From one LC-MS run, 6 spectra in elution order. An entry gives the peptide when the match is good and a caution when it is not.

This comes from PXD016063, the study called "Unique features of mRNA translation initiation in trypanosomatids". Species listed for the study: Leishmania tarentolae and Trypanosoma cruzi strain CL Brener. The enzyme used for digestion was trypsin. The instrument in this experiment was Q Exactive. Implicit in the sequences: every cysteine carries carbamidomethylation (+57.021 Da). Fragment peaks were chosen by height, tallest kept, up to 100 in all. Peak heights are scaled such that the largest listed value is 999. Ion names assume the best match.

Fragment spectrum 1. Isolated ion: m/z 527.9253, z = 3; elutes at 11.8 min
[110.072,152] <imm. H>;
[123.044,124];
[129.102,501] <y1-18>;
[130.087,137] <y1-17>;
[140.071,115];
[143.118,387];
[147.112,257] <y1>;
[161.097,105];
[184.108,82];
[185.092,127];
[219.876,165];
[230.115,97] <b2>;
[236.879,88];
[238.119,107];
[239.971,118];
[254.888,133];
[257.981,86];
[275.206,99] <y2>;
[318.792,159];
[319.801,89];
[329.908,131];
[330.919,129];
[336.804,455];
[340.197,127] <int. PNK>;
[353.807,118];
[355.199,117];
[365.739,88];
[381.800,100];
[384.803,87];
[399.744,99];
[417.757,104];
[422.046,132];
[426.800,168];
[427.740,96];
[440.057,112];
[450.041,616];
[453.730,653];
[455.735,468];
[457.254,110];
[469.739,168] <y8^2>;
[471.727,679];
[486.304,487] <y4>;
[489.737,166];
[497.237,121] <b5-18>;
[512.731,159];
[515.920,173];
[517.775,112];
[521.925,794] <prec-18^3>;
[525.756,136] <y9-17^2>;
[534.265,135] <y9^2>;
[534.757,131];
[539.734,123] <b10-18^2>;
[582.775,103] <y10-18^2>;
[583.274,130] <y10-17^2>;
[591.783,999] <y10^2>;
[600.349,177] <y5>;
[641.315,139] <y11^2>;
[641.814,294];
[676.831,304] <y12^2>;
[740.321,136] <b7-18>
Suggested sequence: QTAVN[+0.9840]ENSHNPNKK 0.75; else QTAVNEN[+0.9840]SHNPNKK 0.20
Measured neutral mass: 1580.754 Da

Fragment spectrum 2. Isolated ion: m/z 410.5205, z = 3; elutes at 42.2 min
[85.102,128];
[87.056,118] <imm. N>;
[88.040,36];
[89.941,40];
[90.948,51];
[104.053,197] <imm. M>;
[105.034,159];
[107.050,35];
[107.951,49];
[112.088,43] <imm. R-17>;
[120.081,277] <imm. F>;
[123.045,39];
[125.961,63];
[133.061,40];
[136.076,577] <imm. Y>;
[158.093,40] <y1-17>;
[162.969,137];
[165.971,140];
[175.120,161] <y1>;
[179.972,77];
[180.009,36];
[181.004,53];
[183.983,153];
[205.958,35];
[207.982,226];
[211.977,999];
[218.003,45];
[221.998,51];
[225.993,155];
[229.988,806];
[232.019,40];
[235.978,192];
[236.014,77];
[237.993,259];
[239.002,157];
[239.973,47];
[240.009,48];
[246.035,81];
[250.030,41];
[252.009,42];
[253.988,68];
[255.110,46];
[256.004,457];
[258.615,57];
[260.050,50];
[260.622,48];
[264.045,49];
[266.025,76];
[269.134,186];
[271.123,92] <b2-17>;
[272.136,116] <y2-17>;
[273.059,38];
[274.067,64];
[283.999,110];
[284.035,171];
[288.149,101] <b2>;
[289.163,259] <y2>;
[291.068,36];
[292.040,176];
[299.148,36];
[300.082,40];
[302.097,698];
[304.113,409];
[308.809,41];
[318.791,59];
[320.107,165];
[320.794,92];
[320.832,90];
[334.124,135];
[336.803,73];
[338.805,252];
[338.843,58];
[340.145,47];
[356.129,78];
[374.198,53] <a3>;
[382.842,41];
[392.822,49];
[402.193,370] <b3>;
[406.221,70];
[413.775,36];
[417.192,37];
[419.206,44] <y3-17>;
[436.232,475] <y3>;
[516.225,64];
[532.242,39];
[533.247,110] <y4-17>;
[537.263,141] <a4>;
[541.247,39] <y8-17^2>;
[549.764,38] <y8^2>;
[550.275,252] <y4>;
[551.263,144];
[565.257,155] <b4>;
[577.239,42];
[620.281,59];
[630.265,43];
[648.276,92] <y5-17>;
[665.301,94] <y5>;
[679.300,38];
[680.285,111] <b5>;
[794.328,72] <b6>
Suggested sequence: MRNYN[+0.9840]NFNR 0.75; else MRNYNN[+0.9840]FNR 0.25
Measured neutral mass: 1228.540 Da

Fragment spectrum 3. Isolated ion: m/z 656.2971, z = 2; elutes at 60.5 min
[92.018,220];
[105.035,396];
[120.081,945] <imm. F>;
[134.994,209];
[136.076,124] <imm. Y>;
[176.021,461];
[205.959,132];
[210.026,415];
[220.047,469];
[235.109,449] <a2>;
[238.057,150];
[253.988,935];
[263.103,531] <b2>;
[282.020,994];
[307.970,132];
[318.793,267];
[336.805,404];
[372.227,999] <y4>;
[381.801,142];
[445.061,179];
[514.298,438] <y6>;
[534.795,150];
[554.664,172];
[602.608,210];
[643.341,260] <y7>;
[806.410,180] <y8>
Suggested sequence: FDENYEAAPGAK 0.90
Modified residues: none | Formula: C58H82N14O21 | Share of listed intensity explained: 39% | Measured neutral mass: 1310.580 Da | Residues whose order the peaks leave open: F1-D2, E3-N4, P9-K12

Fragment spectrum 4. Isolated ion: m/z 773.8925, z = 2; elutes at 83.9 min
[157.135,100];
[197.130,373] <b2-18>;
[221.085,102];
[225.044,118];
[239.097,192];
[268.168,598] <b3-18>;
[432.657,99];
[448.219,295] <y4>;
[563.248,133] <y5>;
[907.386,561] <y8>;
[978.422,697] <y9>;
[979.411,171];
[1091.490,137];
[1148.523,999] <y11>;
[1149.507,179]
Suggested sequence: LTAIGLATNEN[+0.9840]GESR 0.90
Modified residues: deamidation on N11 | Formula: C63H107N19O26 | Share of listed intensity explained: 77% | Source protein: Polyadenylate-binding protein (Tc00.1047053508461.140, Q4E4V0) | Measured neutral mass: 1545.770 Da | Residues whose order the peaks leave open: L1-I4, G5-L6, T8-E10, G12-R15

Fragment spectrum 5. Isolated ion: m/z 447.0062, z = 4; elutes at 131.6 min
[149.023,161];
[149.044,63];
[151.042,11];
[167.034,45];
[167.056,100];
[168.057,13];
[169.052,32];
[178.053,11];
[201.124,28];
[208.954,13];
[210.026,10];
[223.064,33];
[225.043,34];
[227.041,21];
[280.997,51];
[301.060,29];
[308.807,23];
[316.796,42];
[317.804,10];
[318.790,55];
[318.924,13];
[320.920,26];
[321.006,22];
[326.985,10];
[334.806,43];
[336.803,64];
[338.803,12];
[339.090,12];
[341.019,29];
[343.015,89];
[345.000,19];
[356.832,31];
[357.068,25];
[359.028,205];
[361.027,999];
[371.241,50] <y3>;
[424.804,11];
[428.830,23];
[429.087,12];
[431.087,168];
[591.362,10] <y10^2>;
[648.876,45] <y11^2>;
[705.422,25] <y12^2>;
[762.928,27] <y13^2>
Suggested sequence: IFDLN[+0.9840]GRELLNKPVR 0.80; else none of these 0.20
Measured neutral mass: 1783.996 Da

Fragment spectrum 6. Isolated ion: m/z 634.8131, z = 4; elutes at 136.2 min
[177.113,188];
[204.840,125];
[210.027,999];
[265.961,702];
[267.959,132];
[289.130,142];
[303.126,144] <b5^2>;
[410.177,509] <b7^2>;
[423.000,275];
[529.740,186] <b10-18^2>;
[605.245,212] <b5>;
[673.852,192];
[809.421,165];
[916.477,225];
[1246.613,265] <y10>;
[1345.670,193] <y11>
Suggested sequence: HSDQHVDVGTIVADEEERLAWK isolated at M+2 0.60; else none of these 0.40
Measured neutral mass: 2535.223 Da (M+2 peak)